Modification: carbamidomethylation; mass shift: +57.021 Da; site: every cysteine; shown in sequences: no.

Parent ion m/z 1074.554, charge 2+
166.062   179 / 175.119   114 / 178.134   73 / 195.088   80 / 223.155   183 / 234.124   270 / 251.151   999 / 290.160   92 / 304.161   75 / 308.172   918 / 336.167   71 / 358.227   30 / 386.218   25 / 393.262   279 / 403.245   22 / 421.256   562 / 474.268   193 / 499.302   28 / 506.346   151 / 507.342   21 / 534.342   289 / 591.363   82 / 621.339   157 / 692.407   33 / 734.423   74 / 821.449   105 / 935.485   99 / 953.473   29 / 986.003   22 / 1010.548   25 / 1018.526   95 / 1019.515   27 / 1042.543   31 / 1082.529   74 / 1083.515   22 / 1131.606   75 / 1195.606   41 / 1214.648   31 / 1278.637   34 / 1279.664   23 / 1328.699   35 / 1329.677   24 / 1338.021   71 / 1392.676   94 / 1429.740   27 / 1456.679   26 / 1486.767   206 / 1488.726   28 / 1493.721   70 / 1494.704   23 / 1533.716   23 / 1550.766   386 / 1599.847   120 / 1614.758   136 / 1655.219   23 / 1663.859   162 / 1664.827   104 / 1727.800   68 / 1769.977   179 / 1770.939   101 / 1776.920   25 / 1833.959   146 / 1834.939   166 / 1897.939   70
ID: LHGLIGTNM[Oxidation]IM[Oxidation]NSIFGLER
ID confidence: very high, 99%
Mods: oxidation on M9 and oxidation on M11
Formula: C93H154N26O28S2
Calculated mass: 2147.0867 Da
Matched intensity: 69%
Backbone bonds with an ion: 15 of 18
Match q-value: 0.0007
Protein match: Cyclic di-AMP receptor B (darB, O31698)
Location: 57-75
Protein's organism: Bacillus subtilis
Neutral mass: 2147.093 Da
Fragment ions: y1 = 175.12; int(HG) = 195.09; a2 = 223.16; b2 = 251.15; b3-H2O = 290.16; y2 = 304.16; b3 = 308.17; a4 = 393.26; b4-H2O = 403.25; b4 = 421.26; y4 = 474.27; a5 = 506.35; b5 = 534.34; b6 = 591.36; y5 = 621.34; b7 = 692.41; y6 = 734.42; y7 = 821.45; y8 = 935.49; b9 = 953.47; y9-CH4SO = 1018.53; y9 = 1082.53; y10 = 1195.61; y12 = 1456.68; y14-CH4SO = 1550.77; y14 = 1614.76; y16-CH4SO = 1776.92; y17-CH4SO = 1833.96; y17 = 1897.94

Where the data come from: The sample under study is from Bacillus subtilis subsp. subtilis str. 168. Digested with trypsin. The method of fragmentation was HCD.